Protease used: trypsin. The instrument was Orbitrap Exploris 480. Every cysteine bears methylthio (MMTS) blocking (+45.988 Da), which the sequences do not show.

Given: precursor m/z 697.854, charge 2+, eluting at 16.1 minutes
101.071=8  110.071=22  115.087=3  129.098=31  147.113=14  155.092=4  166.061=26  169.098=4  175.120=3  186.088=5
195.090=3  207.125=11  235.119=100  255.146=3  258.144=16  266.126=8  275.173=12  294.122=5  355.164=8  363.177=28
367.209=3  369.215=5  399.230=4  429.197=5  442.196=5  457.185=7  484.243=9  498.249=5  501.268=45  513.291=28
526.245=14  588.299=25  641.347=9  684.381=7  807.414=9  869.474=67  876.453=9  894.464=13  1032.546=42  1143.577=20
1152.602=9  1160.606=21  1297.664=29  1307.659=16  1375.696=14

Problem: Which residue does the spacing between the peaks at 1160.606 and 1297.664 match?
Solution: The separation is 137.058, consistent with histidine (H) at residue mass 137.059.

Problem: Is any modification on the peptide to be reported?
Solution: No, there is none to report.

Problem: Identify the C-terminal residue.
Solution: K = lysine.

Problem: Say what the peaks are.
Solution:
m/z 147.113: y1+
m/z 275.173: y2+
m/z 501.268: y4+
m/z 588.299: y5+
m/z 869.474: y8+
m/z 1032.546: y9+
m/z 1160.606: y10+
m/z 1297.664: y11+
m/z 235.119: b2+
m/z 363.177: b3+
m/z 526.245: b4+
m/z 807.414: b7+
m/z 894.464: b8+
m/z 258.144: y2-NH3+
m/z 484.243: y4-NH3+
m/z 1143.577: y10-NH3+
m/z 876.453: b8-H2O+
m/z 207.125: a2+
m/z 498.249: a4+
m/z 169.098: internal PA
m/z 266.126: internal HQ
m/z 355.164: internal PEQ
m/z 369.215: internal PALS
m/z 442.196: internal SPEQ
m/z 101.071: immonium Q
m/z 110.071: immonium H

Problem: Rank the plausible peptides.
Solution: PHQYPALSPEQK (confidence 99%)

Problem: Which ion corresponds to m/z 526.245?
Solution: mz=526.245; ion=b4+; description=the first 4 residues (PHQY), charge 1+

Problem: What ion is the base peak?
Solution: It is b2+ at m/z 235.119: the first 2 residues (PH), charge 1+.

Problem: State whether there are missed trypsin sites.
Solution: None were missed.